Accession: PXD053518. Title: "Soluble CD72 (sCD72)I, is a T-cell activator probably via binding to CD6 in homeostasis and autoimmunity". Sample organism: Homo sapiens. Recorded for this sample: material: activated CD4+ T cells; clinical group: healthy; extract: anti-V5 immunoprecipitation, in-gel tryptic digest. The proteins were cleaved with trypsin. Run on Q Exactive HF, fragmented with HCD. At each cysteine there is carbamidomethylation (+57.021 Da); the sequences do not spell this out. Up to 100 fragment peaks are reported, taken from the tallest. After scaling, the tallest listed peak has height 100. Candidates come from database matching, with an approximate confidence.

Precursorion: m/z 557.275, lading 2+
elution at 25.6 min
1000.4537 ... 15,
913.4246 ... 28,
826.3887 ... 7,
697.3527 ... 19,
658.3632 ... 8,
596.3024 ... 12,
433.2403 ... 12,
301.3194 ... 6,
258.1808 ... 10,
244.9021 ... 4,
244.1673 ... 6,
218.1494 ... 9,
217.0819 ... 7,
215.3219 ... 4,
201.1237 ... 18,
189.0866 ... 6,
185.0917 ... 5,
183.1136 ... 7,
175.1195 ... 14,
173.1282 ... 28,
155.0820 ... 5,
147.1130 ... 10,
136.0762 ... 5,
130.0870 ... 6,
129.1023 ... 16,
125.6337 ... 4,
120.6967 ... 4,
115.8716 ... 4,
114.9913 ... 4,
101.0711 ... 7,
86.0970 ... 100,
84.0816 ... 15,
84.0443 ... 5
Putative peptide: LSSETYSQAK (high, 99%)
Mods: none
Chemical formula: C47H76N12O19
Calculated mass: 1112.5350 Da
Bonds covered: 8 of 9
Protein match: RNA cytosine C(5)-methyltransferase NSUN2 (NSUN2, Q08J23)
Residues: 641-650
Organism: Homo sapiens
Explained peaks:
m/z 147.11: y1 +K
m/z 218.15: y2 +A
m/z 433.24: y4 +SQ
m/z 596.30: y5 +Y
m/z 697.35: y6 +T
m/z 826.39: y7 +E
m/z 913.42: y8 +S
m/z 1000.45: y9 +S
m/z 201.12: b2 +LS
m/z 129.10: y1-18
m/z 130.09: y1-17
m/z 183.11: b2-18
m/z 173.13: a2
m/z 189.09: internal-SE-28
m/z 217.08: internal-SE
m/z 84.04: imm(E-18)
m/z 84.08: imm(K-17)
m/z 86.10: imm(L/I)
m/z 101.07: imm(Q)
m/z 136.08: imm(Y)